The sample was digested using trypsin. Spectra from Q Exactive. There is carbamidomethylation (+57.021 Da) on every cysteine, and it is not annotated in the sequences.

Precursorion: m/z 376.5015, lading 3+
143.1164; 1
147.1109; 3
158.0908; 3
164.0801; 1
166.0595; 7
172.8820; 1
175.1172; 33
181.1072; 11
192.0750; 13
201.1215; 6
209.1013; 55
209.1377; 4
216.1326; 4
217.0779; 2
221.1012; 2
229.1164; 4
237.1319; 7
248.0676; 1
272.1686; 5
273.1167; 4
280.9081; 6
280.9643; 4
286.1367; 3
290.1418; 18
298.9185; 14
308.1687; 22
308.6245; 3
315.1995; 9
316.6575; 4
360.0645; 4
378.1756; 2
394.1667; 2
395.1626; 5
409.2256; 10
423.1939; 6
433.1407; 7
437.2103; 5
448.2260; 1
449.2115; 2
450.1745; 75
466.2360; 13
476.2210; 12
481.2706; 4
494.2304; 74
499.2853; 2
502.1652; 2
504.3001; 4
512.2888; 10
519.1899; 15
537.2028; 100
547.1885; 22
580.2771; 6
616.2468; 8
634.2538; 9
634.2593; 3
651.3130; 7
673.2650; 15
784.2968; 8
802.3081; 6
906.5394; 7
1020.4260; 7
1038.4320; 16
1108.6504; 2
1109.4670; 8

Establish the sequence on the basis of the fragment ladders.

Converting the precursor at m/z 376.5015 (3+) to neutral mass gives 1126.483 Da.

The y series goes from the C-terminus, and its starting value is water plus a proton (19.018):
y1 175.1172: +156.0994 = R
y2 290.1418: +115.0246 = D
y3 450.1745: +160.0327 = C(+57.02)
y4 537.2028: +87.0283 = S
y5 634.2593: +97.0565 = P
Final y -> MH+: 493.23 = an unassigned stretch

The b ions, taken from the N-terminus, build up from a proton (1.007):
b2 209.1013: +208.0940 = possibly A + H (order not shown)
b3 308.1687: +99.0674 = V
b4 437.2103: +129.0416 = E
b5 494.2304: +57.0201 = G

Combined: [208.0940 Da]VEGPSCDR. These steps give only the mass of each gap.

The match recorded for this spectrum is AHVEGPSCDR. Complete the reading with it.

208.0940 = AH (calculated 208.096)
Its calculated mass is 1126.483 Da, and the precursor gives 1126.483.

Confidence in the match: confident, 99%
Ions assigned: {"175.12": "y1", "290.14": "y2", "450.17": "y3", "537.20": "y4", "634.26": "y5", "209.10": "b2", "308.17": "b3", "437.21": "b4", "494.23": "b5", "158.09": "y1-NH3", "273.12": "y2-NH3", "217.08": "y3-NH3^2", "519.19": "y4-H2O", "616.25": "y5-H2O", "308.62": "y5-H2O^2", "673.27": "y6-H2O", "802.31": "y7-H2O", "1038.43": "y9-H2O", "476.22": "b5-H2O", "181.11": "a2", "466.24": "a5", "201.12": "int VE-CO", "209.14": "int HV-CO", "229.12": "int VE", "237.13": "int HV", "248.07": "int SC", "286.14": "int VEG", "423.19": "int HVEG"}